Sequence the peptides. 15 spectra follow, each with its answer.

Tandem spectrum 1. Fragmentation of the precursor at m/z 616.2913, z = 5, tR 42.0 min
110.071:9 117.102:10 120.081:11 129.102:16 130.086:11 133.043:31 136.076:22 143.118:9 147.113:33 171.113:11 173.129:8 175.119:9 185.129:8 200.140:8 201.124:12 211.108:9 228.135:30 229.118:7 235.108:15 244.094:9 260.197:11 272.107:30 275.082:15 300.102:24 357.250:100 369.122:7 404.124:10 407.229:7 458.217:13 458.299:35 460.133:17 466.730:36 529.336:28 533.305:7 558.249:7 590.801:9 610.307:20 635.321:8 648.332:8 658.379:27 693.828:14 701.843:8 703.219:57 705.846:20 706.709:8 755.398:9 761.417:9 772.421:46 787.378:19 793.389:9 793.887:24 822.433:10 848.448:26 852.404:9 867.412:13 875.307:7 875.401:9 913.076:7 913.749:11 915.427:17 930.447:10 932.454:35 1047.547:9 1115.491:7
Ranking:
1. VQIDTFKENENGEYTEHLHSASC(cam)QIK: 0.90
PTMs: carbamidomethylation on C23 | Backbone bonds with an ion: 10 of 25 | From protein: Alpha-globin transcription factor CP2 (TFCP2, Q12800) | Location: 211-236 | Precursor neutral mass: 3076.420 Da | Order taken from the database: V1-Q2, D4-E13, T15-E16, H17-L18, S20-A21, S22-Q24
Annotated peaks: H immonium = 110.071, F immonium = 120.081, y1-H2O = 129.102, y1-NH3 = 130.086, C(cam) immonium = 133.043, Y immonium = 136.076, y1 = 147.113, a2 = 200.140, b2-NH3 = 211.108, b2 = 228.135, y2 = 260.197, y10++ = 590.801, y5 = 635.321, y12++ = 705.846, y13++ = 787.378, y7 = 793.389, y23+++ = 913.076, y8 = 930.447

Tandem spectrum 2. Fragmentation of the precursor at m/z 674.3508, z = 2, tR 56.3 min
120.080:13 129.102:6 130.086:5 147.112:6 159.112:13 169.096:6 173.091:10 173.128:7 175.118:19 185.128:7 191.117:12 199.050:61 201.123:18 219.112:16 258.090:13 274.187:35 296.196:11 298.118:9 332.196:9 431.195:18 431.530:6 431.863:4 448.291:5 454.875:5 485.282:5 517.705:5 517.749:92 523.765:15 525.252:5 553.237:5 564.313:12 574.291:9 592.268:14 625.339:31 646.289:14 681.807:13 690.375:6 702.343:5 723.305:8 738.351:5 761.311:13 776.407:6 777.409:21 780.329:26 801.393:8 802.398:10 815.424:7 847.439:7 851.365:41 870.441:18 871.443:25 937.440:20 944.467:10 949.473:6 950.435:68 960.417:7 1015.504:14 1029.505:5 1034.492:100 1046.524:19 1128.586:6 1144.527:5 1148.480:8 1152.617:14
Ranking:
1. LSIPC(cam)SSITDVR: 0.99
PTMs: carbamidomethylation on C5 | Backbone bonds with an ion: 7 of 11 | From protein: SH2B adapter protein 1 (SH2B1, Q9NRF2) | Location: 319-330 | Precursor neutral mass: 1346.687 Da | Order taken from the database: L1-S2, S7-D10
Annotated peaks: a2 = 173.128, y1 = 175.118, b2 = 201.123, y2 = 274.187, b3-H2O = 296.196, y9++ = 517.749, y10++ = 574.291, PC(cam)SSIT internal = 646.289, y6 = 690.375, y7 = 777.409, y8 = 937.440, y9 = 1034.492

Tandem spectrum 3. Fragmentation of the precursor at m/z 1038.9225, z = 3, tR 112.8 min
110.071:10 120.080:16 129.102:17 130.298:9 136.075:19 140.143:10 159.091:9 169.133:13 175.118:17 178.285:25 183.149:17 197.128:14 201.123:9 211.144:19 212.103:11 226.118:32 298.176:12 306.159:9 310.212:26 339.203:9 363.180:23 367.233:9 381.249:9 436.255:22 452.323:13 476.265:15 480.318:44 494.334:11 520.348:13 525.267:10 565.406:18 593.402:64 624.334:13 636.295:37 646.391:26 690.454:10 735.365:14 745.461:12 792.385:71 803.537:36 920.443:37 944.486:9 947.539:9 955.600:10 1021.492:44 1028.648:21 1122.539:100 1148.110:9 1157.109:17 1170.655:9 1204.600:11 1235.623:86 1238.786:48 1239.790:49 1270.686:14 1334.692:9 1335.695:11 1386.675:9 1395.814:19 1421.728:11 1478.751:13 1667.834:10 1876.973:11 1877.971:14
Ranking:
1. LGLPVLPLPQPLPLSTGSVITTQGVC(cam)LGMR: 0.99
PTMs: carbamidomethylation on C26 | Backbone bonds with an ion: 21 of 29 | From protein: Coiled-coil domain-containing protein 120 (CCDC120, Q96HB5) | Location: 171-200 | Precursor neutral mass: 3113.746 Da | Order taken from the database: L1-P4, P9-Q10, P11-L12, P13-T16
Annotated peaks: PV-CO internal = 169.133, y1 = 175.118, LP-CO internal = 183.149, PV internal = 197.128, LS internal = 201.123, LP internal = 211.144, PQ internal = 226.118, PLS internal = 298.176, y2 = 306.159, LPV internal = 310.212, LPQ internal = 339.203, y3 = 363.180, GLPV internal = 367.233, b4 = 381.249, PLPQ internal = 436.255, a5 = 452.323, y4 = 476.265, b5 = 480.318, PVLPL internal = 520.348, a6 = 565.406, b6 = 593.402, y5 = 636.295, PLPQPL internal = 646.391, b7 = 690.454, y6 = 735.365, y7 = 792.385, b8 = 803.537, y8 = 920.443, y9 = 1021.492, b10 = 1028.648, y10 = 1122.539, y11 = 1235.623, b12 = 1238.786, b12 isotope = 1239.790, y12 = 1334.692, y12 isotope = 1335.695, y13 = 1421.728, y14 = 1478.751, y18 = 1876.973, y18 isotope = 1877.971

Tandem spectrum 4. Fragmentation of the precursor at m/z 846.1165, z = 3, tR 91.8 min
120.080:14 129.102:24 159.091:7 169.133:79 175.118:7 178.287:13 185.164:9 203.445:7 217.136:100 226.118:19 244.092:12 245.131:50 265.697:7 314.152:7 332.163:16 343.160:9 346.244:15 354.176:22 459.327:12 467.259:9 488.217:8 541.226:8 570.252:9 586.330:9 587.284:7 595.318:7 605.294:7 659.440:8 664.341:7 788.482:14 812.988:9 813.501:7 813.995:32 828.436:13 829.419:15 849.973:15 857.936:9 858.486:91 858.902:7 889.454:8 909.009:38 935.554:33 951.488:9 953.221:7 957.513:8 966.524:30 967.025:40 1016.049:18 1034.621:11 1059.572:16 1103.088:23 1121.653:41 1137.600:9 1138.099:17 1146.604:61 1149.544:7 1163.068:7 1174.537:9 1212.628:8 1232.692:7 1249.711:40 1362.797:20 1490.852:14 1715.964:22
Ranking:
1. LMSSSVDTPQQLQSVFESLIAKK: 0.99
PTMs: none | Backbone bonds with an ion: 17 of 22 | From protein: 1-phosphatidylinositol 3-phosphate 5-kinase (PIKFYVE, Q9Y2I7) | Location: 1472-1494 | Precursor neutral mass: 2535.328 Da | Order taken from the database: L1-M2, P9-Q10, S18-L19, A21-K23
Annotated peaks: F immonium = 120.080, y1-H2O = 129.102, a2 = 217.136, PQ internal = 226.118, b2 = 245.131, b3-H2O = 314.152, b3 = 332.163, y3 = 346.244, PQQ internal = 354.176, y4 = 459.327, PQQL internal = 467.259, b5-H2O = 488.217, b6-H2O = 587.284, PQQLQ internal = 595.318, b6 = 605.294, y6 = 659.440, y7 = 788.482, y15-NH3++ = 849.973, y15++ = 858.486, y16++ = 909.009, y8 = 935.554, y17-H2O++ = 957.513, y17++ = 966.524, y17++ isotope = 967.025, y18++ = 1016.049, y9 = 1034.621, y19++ = 1059.572, y20++ = 1103.088, y10 = 1121.653, y21-H2O++ = 1137.600, y21-NH3++ = 1138.099, y21++ = 1146.604, b11 = 1174.537, y11-NH3 = 1232.692, y11 = 1249.711, y12 = 1362.797, y13 = 1490.852, y15 = 1715.964

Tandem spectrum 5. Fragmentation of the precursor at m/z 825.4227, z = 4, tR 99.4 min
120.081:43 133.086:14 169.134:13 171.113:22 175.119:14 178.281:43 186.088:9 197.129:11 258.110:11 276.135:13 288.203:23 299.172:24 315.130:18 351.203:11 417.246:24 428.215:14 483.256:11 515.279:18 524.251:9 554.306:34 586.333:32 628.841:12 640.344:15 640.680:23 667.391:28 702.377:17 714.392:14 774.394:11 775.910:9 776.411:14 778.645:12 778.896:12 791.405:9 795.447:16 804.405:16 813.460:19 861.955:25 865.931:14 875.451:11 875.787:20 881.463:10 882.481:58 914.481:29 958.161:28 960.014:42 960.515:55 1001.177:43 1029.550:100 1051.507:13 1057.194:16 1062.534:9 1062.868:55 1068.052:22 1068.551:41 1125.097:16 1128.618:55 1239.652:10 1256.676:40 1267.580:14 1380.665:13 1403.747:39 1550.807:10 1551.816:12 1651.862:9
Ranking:
1. IGQEMVQQHLSEPVATFFQVFSQLHELR: 0.99
PTMs: none | Backbone bonds with an ion: 21 of 27 | From protein: WD repeat-containing protein 81 (WDR81, Q562E7) | Location: 1412-1439 | Precursor neutral mass: 3297.662 Da | Order taken from the database: M5-H9, S11-E12, P13-V14
Annotated peaks: F immonium = 120.081, PV-CO internal = 169.134, b2 = 171.113, y1 = 175.119, GQ internal = 186.088, PV internal = 197.129, QE internal = 258.110, FQ internal = 276.135, y2 = 288.203, b3 = 299.172, GQE internal = 315.130, y3 = 417.246, b4 = 428.215, y8++ = 515.279, TFFQ internal = 524.251, y4 = 554.306, y10++ = 628.841, y16+++ = 640.344, y16+++ isotope = 640.680, y5 = 667.391, y11++ = 702.377, y12++ = 775.910, y12++ isotope = 776.411, y6 = 795.447, y14++ = 861.955, b16-H2O++ = 865.931, y7 = 882.481, y16++ = 960.014, y16++ isotope = 960.515, y8 = 1029.550, b9 = 1051.507, y27+++ = 1062.534, y18++ = 1068.052, y18++ isotope = 1068.551, y9 = 1128.618, y10-NH3 = 1239.652, y10 = 1256.676, b12 = 1380.665, y11 = 1403.747, y12 = 1550.807, y12 isotope = 1551.816, y13 = 1651.862

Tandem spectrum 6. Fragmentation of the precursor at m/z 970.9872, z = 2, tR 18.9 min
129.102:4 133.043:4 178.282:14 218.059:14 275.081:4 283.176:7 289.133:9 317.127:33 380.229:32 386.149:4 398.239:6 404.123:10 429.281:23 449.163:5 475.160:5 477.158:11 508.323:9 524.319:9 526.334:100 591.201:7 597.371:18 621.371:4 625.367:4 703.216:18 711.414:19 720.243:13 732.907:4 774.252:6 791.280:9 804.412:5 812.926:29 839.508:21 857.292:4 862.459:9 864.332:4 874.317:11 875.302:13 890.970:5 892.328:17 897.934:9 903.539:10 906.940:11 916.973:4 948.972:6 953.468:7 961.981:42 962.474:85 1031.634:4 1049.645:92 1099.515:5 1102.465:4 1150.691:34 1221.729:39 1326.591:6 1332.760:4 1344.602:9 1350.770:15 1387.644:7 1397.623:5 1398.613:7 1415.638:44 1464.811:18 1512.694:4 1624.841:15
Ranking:
1. C(cam)GVC(cam)NEATPIKNAPPGKK: 0.99
PTMs: carbamidomethylation on C1 and carbamidomethylation on C4 | Backbone bonds with an ion: 14 of 17 | From protein: Type 1 phosphatidylinositol 4,5-bisphosphate 4-phosphatase (PIP4P1, Q86T03) | Location: 104-121 | Precursor neutral mass: 1939.960 Da | Order taken from the database: P9-I10, P15-K17
Annotated peaks: y1-H2O = 129.102, a1 = 133.043, b2 = 218.059, C(cam)N internal = 275.081, PGK internal = 283.176, a3 = 289.133, b3 = 317.127, PPGK internal = 380.229, C(cam)NE internal = 404.123, y4 = 429.281, a4 = 449.163, C(cam)NEA internal = 475.160, b4 = 477.158, PIKNA internal = 524.319, y5 = 526.334, b5 = 591.201, y6 = 597.371, PIKNAP internal = 621.371, b6-NH3 = 703.216, y7 = 711.414, b6 = 720.243, y14++ = 732.907, b7-NH3 = 774.252, b7 = 791.280, y15-NH3++ = 804.412, y15++ = 812.926, y8 = 839.508, y16++ = 862.459, a8 = 864.332, b8-H2O = 874.317, b8-NH3 = 875.302, y17++ = 890.970, b8 = 892.328, b17++ = 897.934, parent-H2O++ = 961.981, parent-NH3++ = 962.474, y10 = 1049.645, b10 = 1102.465, y11 = 1150.691, y12 = 1221.729, b12-H2O = 1326.591, y13-H2O = 1332.760, b12 = 1344.602, y13 = 1350.770, a13 = 1387.644, b13-H2O = 1397.623, b13-NH3 = 1398.613, b13 = 1415.638, y14 = 1464.811, b14 = 1512.694, y15 = 1624.841

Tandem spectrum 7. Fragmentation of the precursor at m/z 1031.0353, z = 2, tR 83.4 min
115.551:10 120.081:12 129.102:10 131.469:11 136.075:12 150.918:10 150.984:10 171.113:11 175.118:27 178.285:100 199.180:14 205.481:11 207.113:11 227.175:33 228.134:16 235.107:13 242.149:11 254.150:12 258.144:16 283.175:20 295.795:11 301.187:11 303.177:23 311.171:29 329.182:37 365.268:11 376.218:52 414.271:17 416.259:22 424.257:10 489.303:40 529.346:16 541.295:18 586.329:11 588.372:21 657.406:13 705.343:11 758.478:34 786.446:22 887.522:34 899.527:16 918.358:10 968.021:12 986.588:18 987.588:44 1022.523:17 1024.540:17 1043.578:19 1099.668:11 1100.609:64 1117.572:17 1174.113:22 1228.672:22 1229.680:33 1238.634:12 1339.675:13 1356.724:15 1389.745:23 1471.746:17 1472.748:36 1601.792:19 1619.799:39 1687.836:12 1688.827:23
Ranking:
1. LLFSEDQQGGSLEQLLQR: 0.99
PTMs: none | Backbone bonds with an ion: 14 of 17 | From protein: SUN domain-containing protein 1 (SUN1, O94901) | Location: 519-536 | Precursor neutral mass: 2060.056 Da | Order taken from the database: S4-E5, G10-S11
Annotated peaks: F immonium = 120.081, y1 = 175.118, a2 = 199.180, b2 = 227.175, GSL internal = 258.144, y2 = 303.177, y3 = 416.259, y4 = 529.346, y5 = 657.406, b6 = 705.343, y6 = 786.446, y7 = 899.527, parent-NH3++ = 1022.523, y9 = 1043.578, y10 = 1100.609, y11 = 1228.672, y11 isotope = 1229.680, y12-NH3 = 1339.675, y12 = 1356.724, y13 = 1471.746, y15 = 1687.836, y15 isotope = 1688.827

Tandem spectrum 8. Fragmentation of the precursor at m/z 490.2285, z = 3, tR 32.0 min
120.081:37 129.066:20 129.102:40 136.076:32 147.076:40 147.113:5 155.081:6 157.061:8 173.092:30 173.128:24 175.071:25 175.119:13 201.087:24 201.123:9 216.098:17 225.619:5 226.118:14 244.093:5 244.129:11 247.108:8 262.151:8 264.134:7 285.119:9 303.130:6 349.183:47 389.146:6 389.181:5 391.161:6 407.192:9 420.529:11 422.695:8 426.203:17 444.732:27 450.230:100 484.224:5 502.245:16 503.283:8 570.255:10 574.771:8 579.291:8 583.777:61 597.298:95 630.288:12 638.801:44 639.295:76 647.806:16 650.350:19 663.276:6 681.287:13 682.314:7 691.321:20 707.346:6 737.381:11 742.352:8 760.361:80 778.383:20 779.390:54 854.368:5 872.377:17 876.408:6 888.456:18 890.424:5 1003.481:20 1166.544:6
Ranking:
1. SSQYDKYFTSSR: 0.99
PTMs: none | Backbone bonds with an ion: 11 of 11 | From protein: TBC1 domain family member 2B (TBC1D2B, Q9UPU7) | Location: 374-385 | Precursor neutral mass: 1467.664 Da | Order taken from the database: none
Annotated peaks: F immonium = 120.081, Y immonium = 136.076, a2 = 147.076, b2-H2O = 157.061, b2 = 175.071, y1 = 175.119, SQ internal = 216.098, y4++ = 225.619, DK internal = 244.129, y2 = 262.151, b3-H2O = 285.119, b3 = 303.130, y3 = 349.183, YDK internal = 407.192, y7++ = 444.732, y4 = 450.230, parent-H2O+++ = 484.224, y8++ = 502.245, YDKY internal = 570.255, y9-H2O++ = 574.771, y5-H2O = 579.291, y9++ = 583.777, y5 = 597.298, y10-H2O++ = 638.801, y10-NH3++ = 639.295, y10++ = 647.806, y11-H2O++ = 682.314, y11++ = 691.321, y6-H2O = 742.352, y6 = 760.361, b7-H2O = 854.368, b7 = 872.377, y7 = 888.456, y8 = 1003.481, y9 = 1166.544

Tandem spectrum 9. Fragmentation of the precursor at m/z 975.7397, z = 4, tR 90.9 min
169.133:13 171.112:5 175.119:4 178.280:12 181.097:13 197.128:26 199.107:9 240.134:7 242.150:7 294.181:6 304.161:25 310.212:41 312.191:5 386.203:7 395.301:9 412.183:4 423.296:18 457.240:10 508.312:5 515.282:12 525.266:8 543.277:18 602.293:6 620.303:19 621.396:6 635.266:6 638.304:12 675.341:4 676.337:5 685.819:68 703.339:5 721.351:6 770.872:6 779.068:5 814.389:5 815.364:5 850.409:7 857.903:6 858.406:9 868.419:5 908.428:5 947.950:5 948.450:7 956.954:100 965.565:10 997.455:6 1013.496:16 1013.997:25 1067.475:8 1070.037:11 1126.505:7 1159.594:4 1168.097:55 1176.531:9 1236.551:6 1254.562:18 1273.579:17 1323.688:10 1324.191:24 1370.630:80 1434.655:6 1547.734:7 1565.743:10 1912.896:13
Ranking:
1. GSLQAYTFEEQPTLPVLLPTSSGLPPGWEEKQDER: 0.99
PTMs: none | Backbone bonds with an ion: 22 of 34 | From protein: E3 ubiquitin-protein ligase NEDD4 (NEDD4, P46934) | Location: 746-780 | Precursor neutral mass: 3898.930 Da | Order taken from the database: G1-Q4, P12-L14, P15-V16, G23-L24, G27-E30, K31-D33
Annotated peaks: PV-CO internal = 169.133, GL internal = 171.112, y1 = 175.119, PT-H2O internal = 181.097, PV internal = 197.128, PT internal = 199.107, b3-H2O = 240.134, LQ internal = 242.150, PTL-H2O internal = 294.181, y2 = 304.161, LPV internal = 310.212, PTL internal = 312.191, b4 = 386.203, YTF internal = 412.183, LPVL internal = 423.296, b5 = 457.240, PTLPV internal = 508.312, PTSSGL internal = 543.277, b6-H2O = 602.293, b6 = 620.303, PTLPVL internal = 621.396, y17+++ = 638.304, y5 = 675.341, y11++ = 685.819, b7-H2O = 703.339, b7 = 721.351, y13++ = 770.872, y21+++ = 779.068, y14++ = 814.389, b8-H2O = 850.409, y15++ = 857.903, y15++ isotope = 858.406, b8 = 868.419, y16++ = 908.428, y17-H2O++ = 947.950, y17-H2O++ isotope = 948.450, y17++ = 956.954, b9 = 997.455, y18++ = 1013.496, y18++ isotope = 1013.997, y19++ = 1070.037, b10 = 1126.505, y21-NH3++ = 1159.594, y21++ = 1168.097, y9 = 1176.531, b11-H2O = 1236.551, b11 = 1254.562, y10 = 1273.579, y24++ = 1323.688, y24++ isotope = 1324.191, y11 = 1370.630, b13-H2O = 1434.655, b14-H2O = 1547.734, b14 = 1565.743, y17 = 1912.896

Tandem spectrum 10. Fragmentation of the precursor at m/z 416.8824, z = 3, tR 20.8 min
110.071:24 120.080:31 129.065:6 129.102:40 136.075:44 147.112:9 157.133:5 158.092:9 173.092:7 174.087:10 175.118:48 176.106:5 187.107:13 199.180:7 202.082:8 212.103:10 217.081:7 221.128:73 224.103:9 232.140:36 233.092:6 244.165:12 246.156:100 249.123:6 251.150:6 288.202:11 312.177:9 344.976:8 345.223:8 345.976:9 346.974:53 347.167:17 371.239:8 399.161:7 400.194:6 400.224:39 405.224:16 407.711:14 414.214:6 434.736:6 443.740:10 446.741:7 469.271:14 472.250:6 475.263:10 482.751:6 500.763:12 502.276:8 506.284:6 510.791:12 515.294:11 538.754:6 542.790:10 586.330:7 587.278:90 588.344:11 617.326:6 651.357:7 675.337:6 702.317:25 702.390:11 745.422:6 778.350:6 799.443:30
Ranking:
1. TFNSPNLKDGR: 0.99
PTMs: none | Backbone bonds with an ion: 9 of 10 | From protein: Roundabout homolog 1 (ROBO1, Q9Y6N7) | Location: 1052-1062 | Precursor neutral mass: 1247.625 Da | Order taken from the database: T1-F2
Annotated peaks: F immonium = 120.080, y1-NH3 = 158.092, y3++ = 174.087, y1 = 175.118, a2 = 221.128, y2 = 232.140, b2 = 249.123, y3 = 347.167, y7++ = 400.224, y8-H2O++ = 434.736, y8++ = 443.740, y4 = 475.263, y9++ = 500.763, y5 = 588.344, y6 = 702.390, y7 = 799.443

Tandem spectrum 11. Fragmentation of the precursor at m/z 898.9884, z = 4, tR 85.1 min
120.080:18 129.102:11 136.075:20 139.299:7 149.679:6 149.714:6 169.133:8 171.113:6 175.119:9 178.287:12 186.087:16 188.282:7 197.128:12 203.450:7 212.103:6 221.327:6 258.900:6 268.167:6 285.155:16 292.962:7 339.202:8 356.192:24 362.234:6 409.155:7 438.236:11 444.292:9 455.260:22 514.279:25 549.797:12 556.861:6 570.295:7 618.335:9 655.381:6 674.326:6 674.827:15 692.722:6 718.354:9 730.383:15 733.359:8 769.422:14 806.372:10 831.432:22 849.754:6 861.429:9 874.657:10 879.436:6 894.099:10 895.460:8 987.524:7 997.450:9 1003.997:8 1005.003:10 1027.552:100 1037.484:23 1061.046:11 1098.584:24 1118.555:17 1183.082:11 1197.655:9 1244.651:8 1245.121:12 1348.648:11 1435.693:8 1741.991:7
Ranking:
1. ANVAVVSGAPLQGLVARPSSINYMVAPVTGNDVGIR: 0.90
PTMs: none | Backbone bonds with an ion: 12 of 35 | From protein: Isoform 2 of Syntenin-1 (SDCBP, O00560-2) | Location: 68-103 | Precursor neutral mass: 3591.924 Da | Order taken from the database: A1-N2, V6-A9, P10-M24, P27-V28, G30-D32, V33-I35
Annotated peaks: Y immonium = 136.075, PV-CO internal = 169.133, VA internal = 171.113, y1 = 175.119, b2 = 186.087, PV internal = 197.128, VAP internal = 268.167, b3 = 285.155, PLQ internal = 339.202, b4 = 356.192, NYM internal = 409.155, b5-NH3 = 438.236, y4 = 444.292, b5 = 455.260, y10++ = 514.279, y11++ = 549.797, y7 = 730.383, b9 = 769.422, y8 = 831.432, y10 = 1027.552, y11 = 1098.584, y12 = 1197.655

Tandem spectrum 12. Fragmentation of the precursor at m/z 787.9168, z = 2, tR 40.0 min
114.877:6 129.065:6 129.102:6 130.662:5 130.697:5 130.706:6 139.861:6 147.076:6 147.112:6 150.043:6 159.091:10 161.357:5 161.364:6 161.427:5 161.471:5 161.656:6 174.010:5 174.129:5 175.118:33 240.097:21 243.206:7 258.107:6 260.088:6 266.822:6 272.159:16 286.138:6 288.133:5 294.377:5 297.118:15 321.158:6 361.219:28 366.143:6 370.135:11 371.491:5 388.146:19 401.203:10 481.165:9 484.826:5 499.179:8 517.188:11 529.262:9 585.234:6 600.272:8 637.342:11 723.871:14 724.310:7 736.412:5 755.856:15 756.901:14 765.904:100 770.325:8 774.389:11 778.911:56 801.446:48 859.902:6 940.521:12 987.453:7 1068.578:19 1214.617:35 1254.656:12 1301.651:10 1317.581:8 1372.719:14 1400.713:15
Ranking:
1. TTTWQRPTLESVR: 0.90
PTMs: none | Backbone bonds with an ion: 5 of 12 | From protein: E3 ubiquitin-protein ligase Itchy homolog (ITCH, Q96J02) | Location: 383-395 | Precursor neutral mass: 1573.819 Da | Order taken from the database: T3-R6, P7-E10
Annotated peaks: W immonium = 159.091, y1 = 175.118, b3-H2O = 286.138, y3 = 361.219, b5-H2O = 600.272, b6 = 774.389, parent-H2O++ = 778.911, y7 = 801.446, y8-NH3 = 940.521, y9-NH3 = 1068.578, b10 = 1214.617, y10-NH3 = 1254.656, b11 = 1301.651, y11 = 1372.719, b12 = 1400.713

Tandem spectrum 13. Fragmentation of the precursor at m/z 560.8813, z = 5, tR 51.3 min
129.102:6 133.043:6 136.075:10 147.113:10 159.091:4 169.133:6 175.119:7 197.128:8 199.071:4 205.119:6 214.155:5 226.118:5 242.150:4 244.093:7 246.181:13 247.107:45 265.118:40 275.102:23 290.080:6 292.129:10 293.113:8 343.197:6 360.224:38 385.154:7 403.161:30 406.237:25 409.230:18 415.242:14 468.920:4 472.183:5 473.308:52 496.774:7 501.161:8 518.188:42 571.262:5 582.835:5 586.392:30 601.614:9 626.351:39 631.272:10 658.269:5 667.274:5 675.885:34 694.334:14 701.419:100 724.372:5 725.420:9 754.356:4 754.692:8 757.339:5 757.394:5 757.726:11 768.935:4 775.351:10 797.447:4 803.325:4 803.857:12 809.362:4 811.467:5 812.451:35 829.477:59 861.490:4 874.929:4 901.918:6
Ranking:
1. QLC(cam)EPPHGC(cam)QGSVVSFRPLEIPHR: 0.90
PTMs: carbamidomethylation on C3 and carbamidomethylation on C9 | Backbone bonds with an ion: 11 of 23 | From protein: Sialidase-3 (NEU3, Q9UQ49) | Location: 271-294 | Precursor neutral mass: 2799.370 Da | Order taken from the database: Q1-L2, C3-E4, P5-Q10, F16-R17, P18-I21, P22-H23
Annotated peaks: C(cam) immonium = 133.043, y1 = 175.119, y3++ = 205.119, a2 = 214.155, b2 = 242.150, b3-NH3 = 385.154, y3 = 409.230, y9++ = 582.835, y10++ = 626.351, b12-H2O++ = 667.274, y11++ = 675.885, y12++ = 725.420, y20+++ = 757.394, y20+++ isotope = 757.726, y13++ = 768.935, b14++ = 775.351, y14++ = 797.447, y7 = 861.490

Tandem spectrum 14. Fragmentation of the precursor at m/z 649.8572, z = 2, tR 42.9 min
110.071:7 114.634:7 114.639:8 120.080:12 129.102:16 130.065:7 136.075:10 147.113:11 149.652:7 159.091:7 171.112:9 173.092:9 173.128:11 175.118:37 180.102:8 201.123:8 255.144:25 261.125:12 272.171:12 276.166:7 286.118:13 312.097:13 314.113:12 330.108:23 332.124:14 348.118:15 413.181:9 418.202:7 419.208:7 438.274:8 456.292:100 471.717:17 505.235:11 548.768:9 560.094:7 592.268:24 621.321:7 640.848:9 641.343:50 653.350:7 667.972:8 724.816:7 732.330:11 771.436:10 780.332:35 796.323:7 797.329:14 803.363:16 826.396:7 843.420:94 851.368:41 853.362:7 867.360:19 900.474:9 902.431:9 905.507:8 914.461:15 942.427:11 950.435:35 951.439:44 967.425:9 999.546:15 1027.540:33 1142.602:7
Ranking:
1. RLEESLDALPR: 0.99
PTMs: none | Backbone bonds with an ion: 7 of 10 | From protein: Rho family-interacting cell polarization regulator 1 (RIPOR1, Q6ZS17) | Location: 1201-1211 | Precursor neutral mass: 1297.700 Da | Order taken from the database: L2-E3, S5-D7
Annotated peaks: y1 = 175.118, y2-NH3 = 255.144, y2 = 272.171, y4 = 456.292, parent-H2O++ = 640.848, parent-NH3++ = 641.343, y7 = 771.436, b7-NH3 = 826.396, b7 = 843.420, y8 = 900.474, b8 = 914.461, a9 = 999.546, b9 = 1027.540, y10 = 1142.602

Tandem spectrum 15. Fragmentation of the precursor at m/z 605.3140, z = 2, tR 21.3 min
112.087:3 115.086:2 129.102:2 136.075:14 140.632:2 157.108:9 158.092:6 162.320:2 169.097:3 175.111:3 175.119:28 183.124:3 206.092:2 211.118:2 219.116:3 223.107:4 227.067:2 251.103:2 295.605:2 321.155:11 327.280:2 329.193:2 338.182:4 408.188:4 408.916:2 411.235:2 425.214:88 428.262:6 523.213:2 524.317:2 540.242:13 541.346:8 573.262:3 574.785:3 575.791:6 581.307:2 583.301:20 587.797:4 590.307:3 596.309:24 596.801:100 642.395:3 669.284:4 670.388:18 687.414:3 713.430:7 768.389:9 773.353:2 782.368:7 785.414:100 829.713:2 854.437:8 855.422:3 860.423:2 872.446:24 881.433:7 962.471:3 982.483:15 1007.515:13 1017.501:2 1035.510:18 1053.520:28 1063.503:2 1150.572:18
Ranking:
1. RATVLEDSYR: 0.99
PTMs: none | Backbone bonds with an ion: 9 of 9 | From protein: E3 ubiquitin-protein ligase NEDD4 (NEDD4, P46934) | Location: 968-977 | Precursor neutral mass: 1208.613 Da | Order taken from the database: none
Annotated peaks: R-NH3 immonium = 112.087, Y immonium = 136.075, y1-H2O = 157.108, y1-NH3 = 158.092, y1 = 175.119, b2-NH3 = 211.118, SY-CO internal = 223.107, SY internal = 251.103, y2-NH3 = 321.155, b3 = 329.193, y2 = 338.182, y3-NH3 = 408.188, b4-NH3 = 411.235, y3 = 425.214, b4 = 428.262, y4-NH3 = 523.213, b5-NH3 = 524.317, y4 = 540.242, b5 = 541.346, parent-H2O++ = 596.309, parent-NH3++ = 596.801, a6 = 642.395, y5 = 669.284, b6 = 670.388, b7-NH3 = 768.389, y6 = 782.368, b7 = 785.414, b8-H2O = 854.437, b8-NH3 = 855.422, b8 = 872.446, y7 = 881.433, y8 = 982.483, a9 = 1007.515, b9-H2O = 1017.501, b9 = 1035.510, y9 = 1053.520

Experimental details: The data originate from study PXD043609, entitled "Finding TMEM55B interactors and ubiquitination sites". Sampled organism(s): Homo sapiens. Recorded for this sample: strain: U2OS; material: cells; genotype: overexpression of TMEM55B-GFP; extract: GFP immunoprecipitation, gel bands. Peptides were produced with trypsin as the protease. MS/MS on Orbitrap Fusion Lumos, fragmentation by HCD.